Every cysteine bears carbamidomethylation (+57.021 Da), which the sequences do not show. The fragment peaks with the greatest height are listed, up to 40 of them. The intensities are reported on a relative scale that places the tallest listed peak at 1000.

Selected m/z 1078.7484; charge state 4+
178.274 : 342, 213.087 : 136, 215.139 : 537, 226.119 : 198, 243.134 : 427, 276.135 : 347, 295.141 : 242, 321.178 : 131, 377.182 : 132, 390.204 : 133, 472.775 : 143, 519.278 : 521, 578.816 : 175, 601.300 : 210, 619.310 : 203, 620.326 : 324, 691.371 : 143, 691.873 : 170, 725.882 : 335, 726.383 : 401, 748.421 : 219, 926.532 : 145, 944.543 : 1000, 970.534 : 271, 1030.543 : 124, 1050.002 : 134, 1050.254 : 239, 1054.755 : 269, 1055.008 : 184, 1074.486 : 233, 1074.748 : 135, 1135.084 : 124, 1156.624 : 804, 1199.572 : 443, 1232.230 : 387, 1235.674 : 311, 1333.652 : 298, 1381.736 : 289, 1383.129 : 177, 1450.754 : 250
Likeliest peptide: no peptide assigned

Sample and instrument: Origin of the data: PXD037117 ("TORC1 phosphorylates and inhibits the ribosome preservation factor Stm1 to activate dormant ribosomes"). Species in the dataset: Saccharomyces cerevisiae and Homo sapiens. The sample: extract: phosphopeptides (Fe(III)-IMAC enrichment). The instrument used was Orbitrap Fusion Lumos.